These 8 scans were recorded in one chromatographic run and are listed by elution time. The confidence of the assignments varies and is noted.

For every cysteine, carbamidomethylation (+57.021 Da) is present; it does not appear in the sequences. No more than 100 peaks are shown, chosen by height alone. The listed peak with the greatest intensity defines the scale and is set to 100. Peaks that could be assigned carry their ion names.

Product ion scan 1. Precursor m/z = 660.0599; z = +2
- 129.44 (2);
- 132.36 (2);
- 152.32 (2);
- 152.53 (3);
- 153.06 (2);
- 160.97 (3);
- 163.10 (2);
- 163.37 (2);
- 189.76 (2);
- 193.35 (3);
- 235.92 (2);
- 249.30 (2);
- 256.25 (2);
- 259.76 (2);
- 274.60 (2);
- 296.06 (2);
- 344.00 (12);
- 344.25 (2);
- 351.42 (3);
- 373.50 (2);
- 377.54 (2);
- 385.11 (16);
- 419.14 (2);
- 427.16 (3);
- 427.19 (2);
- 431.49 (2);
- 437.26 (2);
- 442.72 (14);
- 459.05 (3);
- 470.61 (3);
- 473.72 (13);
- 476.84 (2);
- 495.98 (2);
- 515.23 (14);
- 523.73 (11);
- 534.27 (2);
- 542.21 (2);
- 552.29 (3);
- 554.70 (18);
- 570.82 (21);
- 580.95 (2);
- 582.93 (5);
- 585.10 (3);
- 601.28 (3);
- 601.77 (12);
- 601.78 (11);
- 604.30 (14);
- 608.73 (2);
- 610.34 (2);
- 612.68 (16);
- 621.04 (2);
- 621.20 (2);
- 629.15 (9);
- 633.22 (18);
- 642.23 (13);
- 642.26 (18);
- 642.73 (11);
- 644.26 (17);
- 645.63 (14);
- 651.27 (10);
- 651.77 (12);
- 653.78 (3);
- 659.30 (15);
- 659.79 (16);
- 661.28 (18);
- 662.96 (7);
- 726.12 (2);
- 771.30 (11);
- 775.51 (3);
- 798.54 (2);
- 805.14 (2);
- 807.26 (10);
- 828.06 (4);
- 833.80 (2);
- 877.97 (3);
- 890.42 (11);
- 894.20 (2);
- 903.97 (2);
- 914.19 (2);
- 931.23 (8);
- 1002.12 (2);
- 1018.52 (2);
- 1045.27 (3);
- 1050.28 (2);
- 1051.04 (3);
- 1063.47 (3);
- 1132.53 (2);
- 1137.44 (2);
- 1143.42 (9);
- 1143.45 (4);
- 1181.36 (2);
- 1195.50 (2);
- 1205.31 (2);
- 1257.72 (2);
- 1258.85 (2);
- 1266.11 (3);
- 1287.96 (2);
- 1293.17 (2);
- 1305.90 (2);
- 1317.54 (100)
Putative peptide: unidentified

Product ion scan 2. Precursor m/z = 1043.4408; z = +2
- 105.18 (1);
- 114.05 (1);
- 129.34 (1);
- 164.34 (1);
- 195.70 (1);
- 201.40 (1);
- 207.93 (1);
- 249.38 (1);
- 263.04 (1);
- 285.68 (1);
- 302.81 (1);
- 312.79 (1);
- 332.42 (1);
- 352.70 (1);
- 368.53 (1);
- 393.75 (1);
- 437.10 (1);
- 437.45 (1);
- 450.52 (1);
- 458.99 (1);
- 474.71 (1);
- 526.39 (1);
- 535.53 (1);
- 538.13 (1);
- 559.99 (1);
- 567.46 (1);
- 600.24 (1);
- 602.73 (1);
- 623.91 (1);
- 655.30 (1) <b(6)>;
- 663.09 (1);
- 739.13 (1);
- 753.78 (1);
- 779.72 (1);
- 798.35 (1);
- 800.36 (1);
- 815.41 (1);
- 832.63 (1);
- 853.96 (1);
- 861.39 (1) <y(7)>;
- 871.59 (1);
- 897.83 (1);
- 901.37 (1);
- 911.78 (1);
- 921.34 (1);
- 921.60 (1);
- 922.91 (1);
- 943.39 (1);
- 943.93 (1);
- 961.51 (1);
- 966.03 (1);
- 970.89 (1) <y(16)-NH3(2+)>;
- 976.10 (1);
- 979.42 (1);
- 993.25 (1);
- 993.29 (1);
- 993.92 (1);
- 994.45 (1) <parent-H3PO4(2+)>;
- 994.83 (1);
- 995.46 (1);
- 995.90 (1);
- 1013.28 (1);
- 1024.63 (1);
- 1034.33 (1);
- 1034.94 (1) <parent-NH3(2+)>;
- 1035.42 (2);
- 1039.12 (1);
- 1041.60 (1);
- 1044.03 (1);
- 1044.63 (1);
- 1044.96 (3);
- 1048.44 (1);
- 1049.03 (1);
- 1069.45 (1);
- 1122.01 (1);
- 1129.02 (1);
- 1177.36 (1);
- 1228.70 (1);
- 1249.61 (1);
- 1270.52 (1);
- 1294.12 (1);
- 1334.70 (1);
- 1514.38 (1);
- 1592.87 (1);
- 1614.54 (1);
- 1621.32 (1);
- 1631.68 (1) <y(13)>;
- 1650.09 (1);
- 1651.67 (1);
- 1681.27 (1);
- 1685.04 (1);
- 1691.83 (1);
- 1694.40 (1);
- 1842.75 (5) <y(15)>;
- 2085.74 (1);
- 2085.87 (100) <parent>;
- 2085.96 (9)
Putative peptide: KDPNAEGRY[Phospho]NLY[Phospho]TAEGK, 0.35; else KDPNAEGRY[Phospho]NLYT[Phospho]AEGK, 0.10; else KDPNAEGRYNLY[Phospho]T[Phospho]AEGK, 0.10

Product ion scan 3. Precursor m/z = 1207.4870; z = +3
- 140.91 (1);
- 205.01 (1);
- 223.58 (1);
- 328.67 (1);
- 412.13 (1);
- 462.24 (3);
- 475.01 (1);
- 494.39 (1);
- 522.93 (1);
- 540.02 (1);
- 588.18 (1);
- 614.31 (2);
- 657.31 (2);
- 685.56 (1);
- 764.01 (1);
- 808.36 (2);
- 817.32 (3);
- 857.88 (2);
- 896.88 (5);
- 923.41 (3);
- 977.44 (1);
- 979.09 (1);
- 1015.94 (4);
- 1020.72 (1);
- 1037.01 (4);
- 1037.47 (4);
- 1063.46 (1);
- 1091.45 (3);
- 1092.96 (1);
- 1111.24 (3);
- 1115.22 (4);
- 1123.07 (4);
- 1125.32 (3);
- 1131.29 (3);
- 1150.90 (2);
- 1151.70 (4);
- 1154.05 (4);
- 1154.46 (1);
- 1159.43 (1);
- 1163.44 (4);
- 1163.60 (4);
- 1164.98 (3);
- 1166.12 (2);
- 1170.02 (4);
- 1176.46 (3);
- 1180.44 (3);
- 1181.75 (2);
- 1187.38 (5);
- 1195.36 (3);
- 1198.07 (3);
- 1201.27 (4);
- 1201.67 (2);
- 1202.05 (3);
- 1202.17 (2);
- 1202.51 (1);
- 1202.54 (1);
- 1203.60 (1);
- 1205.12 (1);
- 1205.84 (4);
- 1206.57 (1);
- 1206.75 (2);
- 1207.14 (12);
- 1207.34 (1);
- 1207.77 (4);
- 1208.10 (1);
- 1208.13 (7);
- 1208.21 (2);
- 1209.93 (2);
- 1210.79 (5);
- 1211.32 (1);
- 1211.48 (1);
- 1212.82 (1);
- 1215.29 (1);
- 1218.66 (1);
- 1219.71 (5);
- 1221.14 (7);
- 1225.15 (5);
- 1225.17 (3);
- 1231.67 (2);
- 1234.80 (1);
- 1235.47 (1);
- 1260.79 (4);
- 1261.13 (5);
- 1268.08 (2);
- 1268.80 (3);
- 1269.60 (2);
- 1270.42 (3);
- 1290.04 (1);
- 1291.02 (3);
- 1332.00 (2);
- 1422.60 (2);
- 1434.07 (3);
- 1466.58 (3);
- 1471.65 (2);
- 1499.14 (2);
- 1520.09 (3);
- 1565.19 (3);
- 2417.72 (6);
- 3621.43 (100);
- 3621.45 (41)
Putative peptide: no confident match

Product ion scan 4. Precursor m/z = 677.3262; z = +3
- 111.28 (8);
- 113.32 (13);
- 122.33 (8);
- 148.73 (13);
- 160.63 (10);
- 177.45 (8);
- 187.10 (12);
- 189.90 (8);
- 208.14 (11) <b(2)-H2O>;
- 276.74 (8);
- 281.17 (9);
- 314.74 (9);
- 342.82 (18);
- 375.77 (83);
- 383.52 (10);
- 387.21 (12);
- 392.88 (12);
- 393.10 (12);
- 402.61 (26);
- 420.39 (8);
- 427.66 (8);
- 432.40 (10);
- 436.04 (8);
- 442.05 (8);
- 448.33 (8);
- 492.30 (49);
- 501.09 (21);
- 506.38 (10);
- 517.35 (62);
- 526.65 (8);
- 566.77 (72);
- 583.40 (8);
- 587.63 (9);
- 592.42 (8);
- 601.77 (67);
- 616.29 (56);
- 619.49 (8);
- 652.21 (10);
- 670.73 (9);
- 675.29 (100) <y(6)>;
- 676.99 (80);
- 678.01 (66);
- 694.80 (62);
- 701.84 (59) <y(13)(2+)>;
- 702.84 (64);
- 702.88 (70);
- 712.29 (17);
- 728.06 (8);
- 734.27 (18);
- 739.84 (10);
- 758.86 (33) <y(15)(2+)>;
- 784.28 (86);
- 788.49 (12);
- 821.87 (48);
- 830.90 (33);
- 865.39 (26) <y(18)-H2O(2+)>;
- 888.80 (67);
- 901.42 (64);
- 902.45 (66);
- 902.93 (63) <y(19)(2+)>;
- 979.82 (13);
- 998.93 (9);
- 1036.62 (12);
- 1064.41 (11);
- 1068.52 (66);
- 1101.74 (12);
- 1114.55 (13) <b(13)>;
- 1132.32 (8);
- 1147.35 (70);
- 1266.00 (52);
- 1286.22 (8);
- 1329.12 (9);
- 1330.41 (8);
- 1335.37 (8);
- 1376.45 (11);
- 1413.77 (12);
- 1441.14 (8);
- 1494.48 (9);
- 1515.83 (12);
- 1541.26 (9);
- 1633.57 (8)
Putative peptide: KPGGSSGGGRSGELQGDEAQR, 0.50

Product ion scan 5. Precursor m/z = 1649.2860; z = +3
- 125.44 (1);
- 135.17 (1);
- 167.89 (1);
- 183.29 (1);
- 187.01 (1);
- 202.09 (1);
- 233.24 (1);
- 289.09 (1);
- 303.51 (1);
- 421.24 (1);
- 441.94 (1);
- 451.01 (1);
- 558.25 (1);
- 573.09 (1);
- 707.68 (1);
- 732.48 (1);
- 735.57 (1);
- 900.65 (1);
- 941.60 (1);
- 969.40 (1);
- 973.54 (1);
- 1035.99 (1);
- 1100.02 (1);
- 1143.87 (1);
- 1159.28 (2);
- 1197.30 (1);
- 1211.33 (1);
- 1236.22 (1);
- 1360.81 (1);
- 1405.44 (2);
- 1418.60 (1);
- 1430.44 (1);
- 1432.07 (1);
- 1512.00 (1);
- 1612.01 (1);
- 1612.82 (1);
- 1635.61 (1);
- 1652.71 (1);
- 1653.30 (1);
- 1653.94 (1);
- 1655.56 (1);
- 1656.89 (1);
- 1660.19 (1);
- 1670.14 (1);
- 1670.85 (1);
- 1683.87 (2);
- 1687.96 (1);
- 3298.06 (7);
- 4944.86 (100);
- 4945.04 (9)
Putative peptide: no confident match

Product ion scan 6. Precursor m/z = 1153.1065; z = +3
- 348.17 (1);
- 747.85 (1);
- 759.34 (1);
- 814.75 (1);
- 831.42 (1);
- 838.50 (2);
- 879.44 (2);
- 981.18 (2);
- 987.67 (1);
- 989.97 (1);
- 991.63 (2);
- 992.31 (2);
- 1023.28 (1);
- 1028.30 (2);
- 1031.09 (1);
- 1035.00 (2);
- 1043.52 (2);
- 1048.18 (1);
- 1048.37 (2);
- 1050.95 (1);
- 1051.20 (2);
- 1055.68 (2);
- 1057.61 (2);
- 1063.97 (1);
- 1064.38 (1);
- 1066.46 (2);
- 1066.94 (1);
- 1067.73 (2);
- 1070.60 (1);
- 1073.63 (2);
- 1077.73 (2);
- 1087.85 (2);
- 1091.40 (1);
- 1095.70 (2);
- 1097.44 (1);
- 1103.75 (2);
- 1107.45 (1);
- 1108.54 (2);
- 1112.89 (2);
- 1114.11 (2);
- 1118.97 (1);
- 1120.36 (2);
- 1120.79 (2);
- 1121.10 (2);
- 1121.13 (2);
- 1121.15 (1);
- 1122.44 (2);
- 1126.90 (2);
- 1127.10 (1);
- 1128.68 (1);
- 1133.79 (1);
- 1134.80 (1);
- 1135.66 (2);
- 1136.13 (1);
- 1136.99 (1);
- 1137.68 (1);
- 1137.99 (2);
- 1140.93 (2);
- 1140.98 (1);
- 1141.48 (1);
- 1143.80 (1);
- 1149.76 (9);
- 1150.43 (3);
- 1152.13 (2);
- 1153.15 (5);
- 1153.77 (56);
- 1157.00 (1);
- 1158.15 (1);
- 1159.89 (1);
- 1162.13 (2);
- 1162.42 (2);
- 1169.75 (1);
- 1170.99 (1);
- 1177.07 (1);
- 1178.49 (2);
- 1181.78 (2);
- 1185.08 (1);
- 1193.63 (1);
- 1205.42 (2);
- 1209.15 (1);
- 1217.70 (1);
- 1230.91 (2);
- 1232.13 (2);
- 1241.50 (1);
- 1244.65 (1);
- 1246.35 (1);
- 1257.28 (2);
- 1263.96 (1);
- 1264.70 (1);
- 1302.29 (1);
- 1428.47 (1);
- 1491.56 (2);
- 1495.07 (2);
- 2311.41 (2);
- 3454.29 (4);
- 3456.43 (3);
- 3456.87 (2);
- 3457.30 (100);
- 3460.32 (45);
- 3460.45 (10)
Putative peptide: none found

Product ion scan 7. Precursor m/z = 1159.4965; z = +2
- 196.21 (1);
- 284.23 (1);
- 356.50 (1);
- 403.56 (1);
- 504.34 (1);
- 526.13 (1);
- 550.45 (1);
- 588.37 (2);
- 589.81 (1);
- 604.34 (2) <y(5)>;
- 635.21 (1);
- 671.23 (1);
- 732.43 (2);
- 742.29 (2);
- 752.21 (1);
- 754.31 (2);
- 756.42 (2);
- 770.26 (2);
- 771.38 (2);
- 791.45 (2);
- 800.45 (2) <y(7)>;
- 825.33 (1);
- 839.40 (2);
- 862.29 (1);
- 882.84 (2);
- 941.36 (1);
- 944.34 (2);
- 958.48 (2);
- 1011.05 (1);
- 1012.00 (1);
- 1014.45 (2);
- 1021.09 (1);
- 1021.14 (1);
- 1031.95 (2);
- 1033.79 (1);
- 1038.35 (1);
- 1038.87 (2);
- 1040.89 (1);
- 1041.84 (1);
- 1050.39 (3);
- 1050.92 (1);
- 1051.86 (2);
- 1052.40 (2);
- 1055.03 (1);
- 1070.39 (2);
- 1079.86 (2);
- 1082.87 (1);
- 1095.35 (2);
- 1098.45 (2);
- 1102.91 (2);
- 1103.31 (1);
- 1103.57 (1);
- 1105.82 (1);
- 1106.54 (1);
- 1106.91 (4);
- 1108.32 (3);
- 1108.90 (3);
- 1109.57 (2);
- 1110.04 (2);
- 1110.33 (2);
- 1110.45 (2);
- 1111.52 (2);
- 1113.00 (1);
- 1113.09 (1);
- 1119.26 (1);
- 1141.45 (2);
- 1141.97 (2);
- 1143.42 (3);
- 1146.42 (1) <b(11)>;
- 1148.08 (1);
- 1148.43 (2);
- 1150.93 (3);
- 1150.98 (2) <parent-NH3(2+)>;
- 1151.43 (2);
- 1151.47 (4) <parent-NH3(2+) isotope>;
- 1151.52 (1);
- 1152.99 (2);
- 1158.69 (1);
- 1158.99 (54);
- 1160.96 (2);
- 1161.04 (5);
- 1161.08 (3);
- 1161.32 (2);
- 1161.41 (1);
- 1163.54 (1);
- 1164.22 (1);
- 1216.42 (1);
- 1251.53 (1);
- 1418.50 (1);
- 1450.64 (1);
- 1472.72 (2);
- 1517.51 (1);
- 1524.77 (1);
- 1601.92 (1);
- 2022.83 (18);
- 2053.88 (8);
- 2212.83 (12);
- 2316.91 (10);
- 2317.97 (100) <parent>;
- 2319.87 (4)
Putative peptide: YCSGLGAGT[Phospho]AQDPCPVSQLEK, 0.20; else YCS[Phospho]GLGAGTAQDPCPVSQLEK, 0.20

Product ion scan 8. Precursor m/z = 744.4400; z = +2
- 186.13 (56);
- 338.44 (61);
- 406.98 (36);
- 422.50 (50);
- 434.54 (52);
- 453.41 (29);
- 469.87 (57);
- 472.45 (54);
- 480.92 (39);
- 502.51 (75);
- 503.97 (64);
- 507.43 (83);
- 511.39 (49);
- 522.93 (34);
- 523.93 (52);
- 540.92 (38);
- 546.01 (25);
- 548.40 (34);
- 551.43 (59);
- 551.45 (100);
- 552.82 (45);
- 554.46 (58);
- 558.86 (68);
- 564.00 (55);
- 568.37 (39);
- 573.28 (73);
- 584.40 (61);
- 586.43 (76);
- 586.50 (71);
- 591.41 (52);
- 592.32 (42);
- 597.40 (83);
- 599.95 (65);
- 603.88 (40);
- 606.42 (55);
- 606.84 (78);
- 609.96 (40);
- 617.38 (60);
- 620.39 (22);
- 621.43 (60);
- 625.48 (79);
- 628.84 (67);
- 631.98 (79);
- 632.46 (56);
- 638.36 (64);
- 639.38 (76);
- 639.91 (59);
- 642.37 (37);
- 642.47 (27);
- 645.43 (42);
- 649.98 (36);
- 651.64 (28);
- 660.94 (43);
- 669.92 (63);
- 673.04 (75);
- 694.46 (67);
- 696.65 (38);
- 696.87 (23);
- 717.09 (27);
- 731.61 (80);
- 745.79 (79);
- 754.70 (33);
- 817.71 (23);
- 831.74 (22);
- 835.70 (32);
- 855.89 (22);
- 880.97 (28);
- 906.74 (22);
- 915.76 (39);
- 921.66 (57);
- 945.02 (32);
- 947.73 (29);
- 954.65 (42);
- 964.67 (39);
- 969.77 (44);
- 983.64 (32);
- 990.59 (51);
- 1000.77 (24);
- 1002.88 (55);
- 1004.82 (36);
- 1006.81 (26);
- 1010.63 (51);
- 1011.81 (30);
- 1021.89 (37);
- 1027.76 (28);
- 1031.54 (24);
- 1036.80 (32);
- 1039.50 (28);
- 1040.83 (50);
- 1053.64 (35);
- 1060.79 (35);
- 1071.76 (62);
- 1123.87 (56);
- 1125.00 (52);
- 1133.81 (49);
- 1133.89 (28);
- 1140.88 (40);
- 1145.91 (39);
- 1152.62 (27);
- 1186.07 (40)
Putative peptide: not identified

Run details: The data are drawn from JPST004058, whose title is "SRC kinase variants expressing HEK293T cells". The biological material was derived from Homo sapiens. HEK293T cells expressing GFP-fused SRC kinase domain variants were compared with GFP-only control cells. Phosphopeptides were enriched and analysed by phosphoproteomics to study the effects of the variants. Experimental condition: strain: HEK293T; material: cell lysate; extract: TiO2 phosphopeptide enrichment. Digest: trypsin.